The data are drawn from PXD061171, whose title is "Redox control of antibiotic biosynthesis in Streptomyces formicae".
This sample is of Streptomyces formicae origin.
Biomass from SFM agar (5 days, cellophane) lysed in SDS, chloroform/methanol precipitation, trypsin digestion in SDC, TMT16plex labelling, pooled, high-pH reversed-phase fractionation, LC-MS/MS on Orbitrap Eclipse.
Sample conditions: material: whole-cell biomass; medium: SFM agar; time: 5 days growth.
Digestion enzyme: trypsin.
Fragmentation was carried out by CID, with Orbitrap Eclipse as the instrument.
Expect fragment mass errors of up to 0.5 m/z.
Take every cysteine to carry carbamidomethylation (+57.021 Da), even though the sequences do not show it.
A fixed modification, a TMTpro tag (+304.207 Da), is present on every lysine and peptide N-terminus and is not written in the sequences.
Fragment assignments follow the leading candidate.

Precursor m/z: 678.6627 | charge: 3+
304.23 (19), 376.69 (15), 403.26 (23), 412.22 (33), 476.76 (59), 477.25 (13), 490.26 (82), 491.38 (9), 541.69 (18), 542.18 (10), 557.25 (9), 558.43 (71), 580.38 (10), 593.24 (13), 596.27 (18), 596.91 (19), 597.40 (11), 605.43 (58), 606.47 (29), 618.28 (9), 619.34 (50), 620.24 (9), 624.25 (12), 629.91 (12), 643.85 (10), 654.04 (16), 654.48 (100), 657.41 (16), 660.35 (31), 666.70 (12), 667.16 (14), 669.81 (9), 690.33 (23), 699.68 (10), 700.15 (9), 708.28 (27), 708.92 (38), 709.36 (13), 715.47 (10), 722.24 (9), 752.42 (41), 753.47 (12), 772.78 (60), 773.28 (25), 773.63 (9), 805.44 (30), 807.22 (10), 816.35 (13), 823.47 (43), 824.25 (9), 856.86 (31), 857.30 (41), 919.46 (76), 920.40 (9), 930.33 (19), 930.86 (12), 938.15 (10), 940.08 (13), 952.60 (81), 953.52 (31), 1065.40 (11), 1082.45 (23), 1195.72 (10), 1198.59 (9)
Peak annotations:
304.23 → y2
403.26 → y3
490.26 → y4
619.34 → y5
690.33 → y6
805.44 → y7
919.46 → y8
1082.45 → y9
541.69 → y9^2+
715.47 → y12^2+
605.43 → b3
752.42 → b4
823.47 → b5
952.60 → b6
558.43 → b7^2+
708.28 → b10^2+
772.78 → b11^2+
816.35 → b12^2+
856.86 → b13-18^2+
491.38 → y4 iso1
620.24 → y5 iso1
753.47 → b4 iso1
920.40 → y8 iso1
953.52 → b6 iso1
Peptide: SNVFAEYNDAESVER
Probability: 0.99
Modifications: only the fixed ones
Elemental formula: C81[13C]7H133N21[15N]2O32
Calculated mass: 2032.9663 Da
Precursor mass error: +0.0 ppm
Matched intensity: 54%
Bond coverage: 11 of 14
From protein: glutamate-1-semialdehyde 2,1-aminomutase (KY5_4566, A0A291QDM9)
Neutral mass: 2032.966 Da
Order not fixed by the main ion series: S1-V3, E14-R15